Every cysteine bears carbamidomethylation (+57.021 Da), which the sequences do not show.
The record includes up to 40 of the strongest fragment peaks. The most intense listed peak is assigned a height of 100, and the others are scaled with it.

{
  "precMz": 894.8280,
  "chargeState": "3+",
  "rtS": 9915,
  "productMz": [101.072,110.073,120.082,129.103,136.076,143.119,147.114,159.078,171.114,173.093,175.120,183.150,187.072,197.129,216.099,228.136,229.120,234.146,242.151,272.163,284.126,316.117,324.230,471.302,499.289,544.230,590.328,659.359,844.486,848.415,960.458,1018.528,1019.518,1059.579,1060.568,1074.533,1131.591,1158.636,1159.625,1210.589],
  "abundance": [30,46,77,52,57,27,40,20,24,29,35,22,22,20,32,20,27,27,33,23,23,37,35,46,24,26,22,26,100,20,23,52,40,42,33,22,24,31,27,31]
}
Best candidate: TAVNLGAGIIAGCAAAIVSQPADTLLSK
Conf.: 90%
Modifications: only the fixed ones | Molecular formula: C116H200N32O38S | Theoretical neutral mass: 2681.4422 Da | Share of listed intensity explained: 36% | Bonds covered: 8 of 27 | Taxon: Candida albicans | Termini: one end was not made by the enzyme | Residues whose order the peaks leave open: T1-A2, N4-L5, G6-I17, S19-Q20, P21-L26
Fragment matches: 844.486: y8, 129.103: y1-H2O, 1059.579: y10, 147.114: y1, 242.151: LGA internal, 1158.636: y11, 101.072: Q immonium, 173.093: b2, 234.146: y2, 659.359: y6-NH3, 499.289: b5, 284.126: PAD internal, 272.163: b3

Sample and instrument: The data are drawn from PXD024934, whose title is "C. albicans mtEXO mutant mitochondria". Sampled organism(s): Candida albicans. Experimental condition: material: isolated mitochondria; extract: FASP trypsin digest. The peptides come from proteins digested with trypsin. The instrument was LTQ Orbitrap Elite, and the fragmentation method was HCD.